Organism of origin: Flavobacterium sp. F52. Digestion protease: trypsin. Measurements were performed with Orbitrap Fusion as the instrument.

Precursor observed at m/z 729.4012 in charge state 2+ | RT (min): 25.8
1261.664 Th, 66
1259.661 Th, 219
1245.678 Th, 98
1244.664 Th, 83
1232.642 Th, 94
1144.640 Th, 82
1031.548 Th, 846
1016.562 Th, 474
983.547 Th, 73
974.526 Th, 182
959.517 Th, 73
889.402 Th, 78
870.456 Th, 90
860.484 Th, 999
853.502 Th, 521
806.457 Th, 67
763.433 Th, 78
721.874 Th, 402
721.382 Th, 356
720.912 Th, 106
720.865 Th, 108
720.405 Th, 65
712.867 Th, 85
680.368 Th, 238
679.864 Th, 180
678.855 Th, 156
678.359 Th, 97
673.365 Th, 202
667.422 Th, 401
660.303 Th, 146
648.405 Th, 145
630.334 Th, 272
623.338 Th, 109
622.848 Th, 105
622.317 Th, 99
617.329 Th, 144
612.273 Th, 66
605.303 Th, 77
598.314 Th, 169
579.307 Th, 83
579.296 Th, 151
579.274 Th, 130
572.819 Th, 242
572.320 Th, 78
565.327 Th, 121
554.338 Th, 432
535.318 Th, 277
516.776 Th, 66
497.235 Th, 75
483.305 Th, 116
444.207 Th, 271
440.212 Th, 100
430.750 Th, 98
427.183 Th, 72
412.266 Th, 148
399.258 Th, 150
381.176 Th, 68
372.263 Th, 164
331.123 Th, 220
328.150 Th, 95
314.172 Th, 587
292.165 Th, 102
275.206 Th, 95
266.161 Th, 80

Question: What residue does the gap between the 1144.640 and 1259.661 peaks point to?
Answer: The spacing comes out at 115.021. That corresponds to aspartate (D), residue mass 115.027.

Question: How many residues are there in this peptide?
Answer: The peptide has 13 residues.

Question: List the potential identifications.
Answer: VVDIGNPDIYKPK
ID confidence: firm

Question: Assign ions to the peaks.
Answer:
| m/z | ion |
|---|---|
| 314.172 | b3 |
| 372.263 | y3 |
| 430.750 | y7²⁺ |
| 440.212 | internal-NPDI |
| 535.318 | y4 |
| 572.819 | y10²⁺ |
| 598.314 | b6 |
| 617.329 | internal-PDIYK |
| 630.334 | y11²⁺ |
| 648.405 | y5 |
| 679.864 | y12²⁺ |
| 680.368 | y12²⁺+i |
| 720.405 | parent-H2O²⁺ |
| 720.912 | parent-H2O²⁺+i |
| 763.433 | y6 |
| 860.484 | y7 |
| 974.526 | y8 |
| 1031.548 | y9 |
| 1144.640 | y10 |
| 1259.661 | y11 |
Another precursor seems to contribute: NTDLYWLAAHKK (2+), giving y2 275.206, b3 331.123, y3 412.266, b4 444.207, y4 483.305, y5 554.338, y6 667.422, y7 853.502, y8 1016.562